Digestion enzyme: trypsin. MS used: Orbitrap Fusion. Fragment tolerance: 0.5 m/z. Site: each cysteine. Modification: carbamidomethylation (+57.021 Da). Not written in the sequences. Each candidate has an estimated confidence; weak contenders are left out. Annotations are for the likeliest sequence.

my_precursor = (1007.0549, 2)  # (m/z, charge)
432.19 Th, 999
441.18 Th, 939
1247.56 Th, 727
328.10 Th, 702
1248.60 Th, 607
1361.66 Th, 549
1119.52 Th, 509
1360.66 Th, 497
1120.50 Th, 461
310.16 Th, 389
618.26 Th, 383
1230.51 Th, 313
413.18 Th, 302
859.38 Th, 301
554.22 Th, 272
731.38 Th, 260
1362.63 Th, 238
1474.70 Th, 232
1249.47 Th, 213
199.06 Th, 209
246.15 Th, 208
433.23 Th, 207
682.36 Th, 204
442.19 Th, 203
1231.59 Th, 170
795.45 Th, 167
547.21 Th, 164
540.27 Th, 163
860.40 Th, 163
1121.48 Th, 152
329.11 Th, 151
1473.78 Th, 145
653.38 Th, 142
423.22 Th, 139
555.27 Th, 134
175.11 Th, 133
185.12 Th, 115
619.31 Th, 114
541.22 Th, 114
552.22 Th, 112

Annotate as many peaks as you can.
175.11 y1
185.12 a2
246.15 y2
310.16 b3
432.19 y4
433.23 y4 isotope
540.27 b5
547.21 y5
618.26 y6
619.31 y6 isotope
653.38 b6
731.38 y7
859.38 y8
860.40 y8 isotope
1119.52 y10
1247.56 y11
1248.60 y11 isotope
1360.66 y12
1473.78 y13

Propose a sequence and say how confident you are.
VLPTEIIQLFQIADGEAR
Certainty: 99%
Other possibilities: none

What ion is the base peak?
The ion y4 gives the peak at m/z 432.19; it corresponds to the last 4 residues (GEAR), charge 1+.

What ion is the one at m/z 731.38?
The peak at m/z 731.38 is assigned to y7, which represents the last 7 residues (IADGEAR), charge 1+.

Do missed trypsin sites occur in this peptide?
It has none.

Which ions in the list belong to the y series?
y1, y2, y4, y5, y6, y7, y8, y10, y11, y12 and y13.